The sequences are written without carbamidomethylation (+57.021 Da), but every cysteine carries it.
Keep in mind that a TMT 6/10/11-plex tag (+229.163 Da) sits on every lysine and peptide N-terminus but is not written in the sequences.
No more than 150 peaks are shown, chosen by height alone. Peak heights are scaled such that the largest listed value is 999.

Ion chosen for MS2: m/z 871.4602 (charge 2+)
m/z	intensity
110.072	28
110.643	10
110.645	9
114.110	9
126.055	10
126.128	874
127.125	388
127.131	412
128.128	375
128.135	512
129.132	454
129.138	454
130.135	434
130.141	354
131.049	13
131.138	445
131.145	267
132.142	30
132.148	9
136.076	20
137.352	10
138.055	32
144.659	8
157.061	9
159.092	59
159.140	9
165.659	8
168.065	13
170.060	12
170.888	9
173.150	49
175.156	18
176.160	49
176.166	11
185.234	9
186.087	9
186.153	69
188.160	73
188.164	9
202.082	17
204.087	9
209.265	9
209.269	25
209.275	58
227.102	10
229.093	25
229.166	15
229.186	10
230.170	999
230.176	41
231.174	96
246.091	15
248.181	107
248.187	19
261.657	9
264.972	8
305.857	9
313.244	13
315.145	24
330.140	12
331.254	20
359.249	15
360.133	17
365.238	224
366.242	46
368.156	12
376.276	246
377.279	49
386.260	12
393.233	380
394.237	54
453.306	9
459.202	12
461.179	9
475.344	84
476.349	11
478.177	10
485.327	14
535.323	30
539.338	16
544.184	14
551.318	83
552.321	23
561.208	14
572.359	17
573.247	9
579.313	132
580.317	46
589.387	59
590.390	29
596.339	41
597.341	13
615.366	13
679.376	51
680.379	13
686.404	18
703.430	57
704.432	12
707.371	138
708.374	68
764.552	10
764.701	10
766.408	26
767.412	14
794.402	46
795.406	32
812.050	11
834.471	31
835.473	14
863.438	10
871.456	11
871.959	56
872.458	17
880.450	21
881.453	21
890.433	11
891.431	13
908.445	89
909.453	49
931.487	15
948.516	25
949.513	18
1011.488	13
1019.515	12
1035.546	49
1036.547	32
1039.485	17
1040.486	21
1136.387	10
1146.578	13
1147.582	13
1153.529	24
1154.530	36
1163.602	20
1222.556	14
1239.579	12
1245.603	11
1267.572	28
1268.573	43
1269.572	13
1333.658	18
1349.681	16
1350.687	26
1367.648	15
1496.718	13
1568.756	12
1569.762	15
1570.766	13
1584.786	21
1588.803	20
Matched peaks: 376.276 is y1+; 475.344 is y2+; 589.387 is y3+; 703.430 is y4+; 834.471 is y5+; 948.516 is y6+; 1035.546 is y7+; 1163.602 is y8+; 1349.681 is y9+; 393.233 is b1+; 579.313 is b2+; 707.371 is b3+; 794.402 is b4+; 908.445 is b5+; 1039.485 is b6+; 1153.529 is b7+; 1267.572 is b8+; 359.249 is y1-NH3+; 572.359 is y3-NH3+; 686.404 is y4-NH3+; 931.487 is y6-NH3+; 1146.578 is y8-NH3+; 890.433 is b5-H2O+; 365.238 is a1+; 551.318 is a2+; 679.376 is a3+; 766.408 is a4+; 880.450 is a5+; 1011.488 is a6+; 1239.579 is a8+; 871.456 is precursor++; 202.082 is int SN; 229.093 is int NN; 246.091 is int NM; 315.145 is int WQ; 330.140 is int QSN; 360.133 is int NMN; 459.202 is int MNNV; 461.179 is int QSNM; 136.076 is imm. Y; 159.092 is imm. W; 230.170 is cleaved tag; 126.128 is reporter; 127.125 is reporter; 127.131 is reporter; 128.128 is reporter; 128.135 is reporter; 129.132 is reporter; 129.138 is reporter; 130.135 is reporter; 130.141 is reporter; 131.138 is reporter; 131.145 is reporter; 132.142 is reporter iso1; 132.148 is reporter iso1; 231.174 is cleaved tag iso1; 366.242 is a1+ iso1; 377.279 is y1+ iso1; 394.237 is b1+ iso1; 476.349 is y2+ iso1; 552.321 is a2+ iso1; 580.317 is b2+ iso1; 590.390 is y3+ iso1; 680.379 is a3+ iso1; 704.432 is y4+ iso1; 708.374 is b3+ iso1; 767.412 is a4+ iso1; 795.406 is b4+ iso1; 835.473 is y5+ iso1; 881.453 is a5+ iso1; 909.453 is b5+ iso1; 949.513 is y6+ iso1; 1036.547 is y7+ iso1; 1040.486 is b6+ iso1; 1147.582 is y8-NH3+ iso1; 1268.573 is b8+ iso1; 1269.572 is b8+ iso2; 1350.687 is y9+ iso1
Sequences that fit:
1. YWQSNMNNVK (high)
Modifications: only the fixed ones
Chemical formula: C72[13C]8H122N18[15N]2O21S
Calculated monoisotopic mass: 1740.9023 Da
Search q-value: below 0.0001
Order not fixed by the main ion series: none

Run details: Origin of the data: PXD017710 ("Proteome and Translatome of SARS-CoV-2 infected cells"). Sample from Homo sapiens. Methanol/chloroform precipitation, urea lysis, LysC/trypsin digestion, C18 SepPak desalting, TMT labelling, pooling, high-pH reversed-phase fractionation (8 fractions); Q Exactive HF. Experimental condition: run type: fraction series; material: cells; fraction: 6. Enzyme used for proteolysis: trypsin. The peptide ions were fragmented by HCD; the mass spectrometer was Q Exactive HF.